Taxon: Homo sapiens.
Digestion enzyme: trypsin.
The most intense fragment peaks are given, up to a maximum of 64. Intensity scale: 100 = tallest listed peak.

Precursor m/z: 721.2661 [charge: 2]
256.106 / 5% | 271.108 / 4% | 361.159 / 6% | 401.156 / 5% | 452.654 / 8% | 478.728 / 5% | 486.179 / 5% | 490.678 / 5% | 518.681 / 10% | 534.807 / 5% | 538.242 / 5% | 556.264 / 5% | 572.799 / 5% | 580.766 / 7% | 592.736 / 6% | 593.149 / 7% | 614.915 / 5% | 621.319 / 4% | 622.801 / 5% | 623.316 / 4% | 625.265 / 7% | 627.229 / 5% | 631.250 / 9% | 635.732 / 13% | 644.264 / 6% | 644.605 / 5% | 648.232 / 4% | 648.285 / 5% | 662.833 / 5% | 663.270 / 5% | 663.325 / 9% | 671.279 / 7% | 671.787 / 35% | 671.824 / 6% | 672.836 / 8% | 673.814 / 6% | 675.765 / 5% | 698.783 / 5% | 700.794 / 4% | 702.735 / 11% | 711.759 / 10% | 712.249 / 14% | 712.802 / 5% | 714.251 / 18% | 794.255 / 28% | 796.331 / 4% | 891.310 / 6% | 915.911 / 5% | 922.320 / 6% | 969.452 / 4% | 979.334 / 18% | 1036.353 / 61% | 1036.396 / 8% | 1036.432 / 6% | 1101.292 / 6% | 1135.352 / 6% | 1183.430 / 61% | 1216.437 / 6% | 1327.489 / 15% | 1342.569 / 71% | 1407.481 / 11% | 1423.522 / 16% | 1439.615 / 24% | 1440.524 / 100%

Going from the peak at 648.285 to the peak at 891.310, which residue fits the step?
Measured gap 243.025 versus residue mass 243.030: a match to tyrosine (Y) with phosphorylation.

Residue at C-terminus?
Residue: arginine (R).

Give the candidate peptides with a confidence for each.
NGSFGGQY(+79.97)SEC(+57.02)R
Confidence: confident

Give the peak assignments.
452.654 y6-H2O++
518.681 y8++
627.229 y10-NH3++
631.250 b7-NH3
635.732 y10++
648.285 b7
712.249 precursor-H2O++
794.255 y5
891.310 b8
922.320 y6
979.334 y7
1036.353 y8
1183.430 y9
1327.489 y11

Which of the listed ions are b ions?
b7 and b8.